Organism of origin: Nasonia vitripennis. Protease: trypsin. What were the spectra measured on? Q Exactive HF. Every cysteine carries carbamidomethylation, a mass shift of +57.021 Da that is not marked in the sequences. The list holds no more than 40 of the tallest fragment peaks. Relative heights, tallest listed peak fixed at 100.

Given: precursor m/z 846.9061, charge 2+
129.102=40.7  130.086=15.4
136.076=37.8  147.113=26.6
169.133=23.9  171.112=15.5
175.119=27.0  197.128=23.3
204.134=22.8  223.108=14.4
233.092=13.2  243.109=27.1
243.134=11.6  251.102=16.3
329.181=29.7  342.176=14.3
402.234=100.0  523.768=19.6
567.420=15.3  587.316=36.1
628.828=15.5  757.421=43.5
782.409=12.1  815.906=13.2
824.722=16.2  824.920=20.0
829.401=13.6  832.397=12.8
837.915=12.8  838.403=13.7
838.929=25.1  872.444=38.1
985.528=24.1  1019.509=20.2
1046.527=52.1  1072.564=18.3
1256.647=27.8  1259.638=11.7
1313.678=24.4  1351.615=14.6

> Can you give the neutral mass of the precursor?
Neutral mass = 2 × (m/z − 1.00728) = 1691.798 Da.

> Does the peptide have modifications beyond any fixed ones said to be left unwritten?
The answer is no.

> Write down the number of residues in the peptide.
17 residues.

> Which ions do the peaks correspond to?
147.113 y1 | 204.134 y2 | 402.234 y4 | 587.316 y6 | 757.421 y8 | 872.444 y9 | 985.528 y10 | 1072.564 y11 | 1256.647 y13 | 628.828 y13(2+) | 1313.678 y14 | 251.102 b2 | 129.102 y1-H2O | 130.086 y1-NH3 | 233.092 b2-H2O | 223.108 a2 | 171.112 internal GL | 136.076 imm. Y

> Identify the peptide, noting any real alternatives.
1. YSEGPSSLDGLGQPTGK (99%)